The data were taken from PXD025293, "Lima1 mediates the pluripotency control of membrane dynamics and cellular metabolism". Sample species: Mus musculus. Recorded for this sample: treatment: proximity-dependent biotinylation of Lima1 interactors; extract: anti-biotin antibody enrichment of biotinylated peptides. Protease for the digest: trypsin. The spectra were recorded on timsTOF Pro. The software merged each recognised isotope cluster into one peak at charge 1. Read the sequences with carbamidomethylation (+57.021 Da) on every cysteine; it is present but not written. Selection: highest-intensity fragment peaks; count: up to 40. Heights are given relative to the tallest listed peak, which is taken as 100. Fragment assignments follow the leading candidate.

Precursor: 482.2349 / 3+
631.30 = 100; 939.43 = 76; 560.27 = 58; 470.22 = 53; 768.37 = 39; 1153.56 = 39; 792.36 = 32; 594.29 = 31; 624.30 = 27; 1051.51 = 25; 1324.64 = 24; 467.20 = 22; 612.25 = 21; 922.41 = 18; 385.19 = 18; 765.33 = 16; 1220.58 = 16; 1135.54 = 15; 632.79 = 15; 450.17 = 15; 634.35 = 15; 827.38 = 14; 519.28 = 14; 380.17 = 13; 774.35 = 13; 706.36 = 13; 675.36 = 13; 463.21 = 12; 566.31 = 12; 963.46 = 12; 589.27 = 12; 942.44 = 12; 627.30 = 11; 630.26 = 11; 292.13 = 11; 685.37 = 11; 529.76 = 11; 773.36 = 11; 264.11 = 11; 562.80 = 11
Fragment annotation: y4 at 560.27; y5 at 631.30; y6 at 768.37; y8 at 939.43; y8^2 at 470.22; y10 at 1153.56; y10^3 at 385.19; b2 at 292.13; b10 at 1135.54; y8-NH3 at 922.41; y11-NH3^2 at 632.79; GNHA internal at 380.17
Likeliest peptide: YQTIGNHASYYK (99%)
Modifications: none
Precursor error: +3.2 ppm
Bond coverage: 6 of 11
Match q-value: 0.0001
From protein: 26S proteasome non-ATPase regulatory subunit 13 (Psmd13, Q9WVJ2)
Measured neutral mass: 1443.683 Da
Termini: one end was not made by the enzyme
Residues the ladder does not order: Y1-Q2, T3-I4, G5-N6, S9-Y10, Y11-K12